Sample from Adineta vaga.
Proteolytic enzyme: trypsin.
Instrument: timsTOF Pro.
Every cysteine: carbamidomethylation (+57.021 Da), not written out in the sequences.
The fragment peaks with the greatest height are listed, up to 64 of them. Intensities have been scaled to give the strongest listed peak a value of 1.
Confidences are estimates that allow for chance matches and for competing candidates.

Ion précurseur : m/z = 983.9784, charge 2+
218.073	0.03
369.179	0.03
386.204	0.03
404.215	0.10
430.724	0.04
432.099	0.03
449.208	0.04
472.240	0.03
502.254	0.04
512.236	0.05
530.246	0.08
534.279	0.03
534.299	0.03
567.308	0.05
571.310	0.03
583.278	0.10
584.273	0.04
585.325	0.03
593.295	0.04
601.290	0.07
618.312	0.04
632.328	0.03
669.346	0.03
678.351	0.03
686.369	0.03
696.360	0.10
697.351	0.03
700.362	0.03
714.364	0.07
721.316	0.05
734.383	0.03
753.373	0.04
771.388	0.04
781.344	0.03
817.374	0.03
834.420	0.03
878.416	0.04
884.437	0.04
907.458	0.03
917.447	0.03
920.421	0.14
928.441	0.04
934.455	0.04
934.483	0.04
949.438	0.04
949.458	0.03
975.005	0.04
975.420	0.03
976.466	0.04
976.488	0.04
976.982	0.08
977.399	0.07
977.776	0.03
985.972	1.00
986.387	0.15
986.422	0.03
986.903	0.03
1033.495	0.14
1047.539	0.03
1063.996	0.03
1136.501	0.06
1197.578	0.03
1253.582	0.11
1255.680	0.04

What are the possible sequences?
EASLEALGYICQDIEQK
Assignment confidence: almost certain

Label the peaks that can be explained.
* 404.215 = y3
* 632.328 = y5
* 920.421 = y7
* 1033.495 = y8
* 1253.582 = y10
* 530.246 = b5
* 601.290 = b6
* 714.364 = b7
* 771.388 = b8
* 934.455 = b9
* 1047.539 = b10
* 386.204 = y3-H2O
* 512.236 = b5-H2O
* 583.278 = b6-H2O
* 696.360 = b7-H2O
* 753.373 = b8-H2O
* 502.254 = a5
* 686.369 = a7

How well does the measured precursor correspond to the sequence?
By calculation the m/z is 983.9750, which means an error of +3.5 ppm.

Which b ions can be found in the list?
b5, b6, b7, b8, b9 and b10.

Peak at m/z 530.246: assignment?
m/z 530.246: b5, the first 5 residues (EASLE), charge 1+.